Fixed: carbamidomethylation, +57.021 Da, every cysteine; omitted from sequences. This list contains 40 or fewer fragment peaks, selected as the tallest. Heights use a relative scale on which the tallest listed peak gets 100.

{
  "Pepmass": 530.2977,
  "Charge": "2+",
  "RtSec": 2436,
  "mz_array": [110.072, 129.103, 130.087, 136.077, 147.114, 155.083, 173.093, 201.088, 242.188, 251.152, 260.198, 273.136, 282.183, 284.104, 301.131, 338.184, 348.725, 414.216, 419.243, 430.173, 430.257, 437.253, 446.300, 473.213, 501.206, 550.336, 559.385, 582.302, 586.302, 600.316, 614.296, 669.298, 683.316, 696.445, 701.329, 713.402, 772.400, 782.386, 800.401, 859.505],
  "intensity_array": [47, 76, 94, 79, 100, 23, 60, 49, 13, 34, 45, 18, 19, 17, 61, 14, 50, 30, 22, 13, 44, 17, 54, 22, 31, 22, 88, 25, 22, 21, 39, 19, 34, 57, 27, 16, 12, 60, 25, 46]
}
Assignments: 147.114 y1+, 130.087 y1-NH3+, 559.385 y5+, 136.077 imm(Y), 129.103 y1-H2O+, 301.131 int(YH), 782.386 b7-H2O+, 173.093 a2+, 696.445 y6+, 446.300 y4+, 348.725 y6++, 201.088 b2+, 110.072 imm(H), 859.505 y7+, 260.198 y2+, 430.257 y7++, 614.296 b5+, 683.316 b6-H2O+, 251.152 int(HL), 414.216 int(YHL), 701.329 b6+, 800.401 b7+, 586.302 a5+, 273.136 int(YH-CO), 437.253 int(HLSV), 338.184 int(HLS), 242.188 y2-H2O+, 430.173 int(EYH), 772.400 a7+
Proposed peptides:
1. AEYHLSVIK, probability 0.99
Formula: C49H78N12O14 | Intensity explained: 85% | Protein match: Synaptotagmin-12 (SYT12, Q8IV01) | Organism: Homo sapiens | Observed mass: 1058.581 Da

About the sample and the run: The sample was taken from Homo sapiens. MS/MS fragmentation: HCD.